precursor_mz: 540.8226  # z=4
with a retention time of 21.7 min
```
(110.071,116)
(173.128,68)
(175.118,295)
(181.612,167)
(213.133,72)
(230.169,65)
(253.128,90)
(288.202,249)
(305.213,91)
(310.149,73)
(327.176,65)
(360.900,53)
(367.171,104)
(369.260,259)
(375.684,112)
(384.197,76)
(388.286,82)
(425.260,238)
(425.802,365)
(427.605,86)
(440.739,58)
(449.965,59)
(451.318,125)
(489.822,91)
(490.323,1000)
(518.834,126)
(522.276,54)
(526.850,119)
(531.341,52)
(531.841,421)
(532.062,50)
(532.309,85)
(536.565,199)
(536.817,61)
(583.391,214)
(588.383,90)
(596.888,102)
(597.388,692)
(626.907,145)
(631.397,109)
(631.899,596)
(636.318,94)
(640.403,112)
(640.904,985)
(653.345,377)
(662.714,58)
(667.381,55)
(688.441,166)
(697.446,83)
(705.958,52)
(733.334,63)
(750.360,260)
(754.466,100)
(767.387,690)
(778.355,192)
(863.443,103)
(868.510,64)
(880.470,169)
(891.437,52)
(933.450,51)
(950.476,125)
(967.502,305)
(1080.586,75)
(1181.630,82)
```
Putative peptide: (tmtpro)-K(tmtpro)LETLSLNNNHLR
Chance of being right: 99%
Modified residues: a TMTpro tag on the N-terminus and a TMTpro tag on K1; Formula: C82[13C]14H164N24[15N]4O27; Share of listed intensity explained: 76%; Backbone bonds with an ion: 11 of 12; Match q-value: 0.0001; Source protein: Leucine-rich repeat-containing protein 57 (LRRC57, Q8N9N7); Protein positions: 86-98; Protein's organism: Homo sapiens; Order not shown by the fragments: none
Identified fragments: 175.118 y1 | 288.202 y2 | 425.260 y3 | 213.133 y3++ | 653.345 y5 | 327.176 y5++ | 767.387 y6 | 384.197 y6++ | 880.470 y7 | 440.739 y7++ | 967.502 y8 | 1080.586 y9 | 1181.630 y10 | 369.260 b1++ | 425.802 b2++ | 490.323 b3++ | 597.388 b5++ | 640.904 b6++ | 697.446 b7++ | 754.466 b8++ | 868.510 b10++ | 522.276 y4-NH3 | 636.318 y5-NH3 | 750.360 y6-NH3 | 375.684 y6-NH3++ | 863.443 y7-NH3 | 950.476 y8-NH3 | 531.841 b4-H2O++ | 588.383 b5-H2O++ | 631.899 b6-H2O++ | 688.441 b7-H2O++ | 536.565 precursor-NH3++++ | 110.071 imm. H | 305.213 whole tag | 536.817 precursor-NH3++++ iso1

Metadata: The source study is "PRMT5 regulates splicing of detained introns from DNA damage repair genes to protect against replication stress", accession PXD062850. The sample was obtained from Homo sapiens. Protease for the digest: trypsin. Spectra were recorded on Orbitrap Eclipse using HCD fragmentation.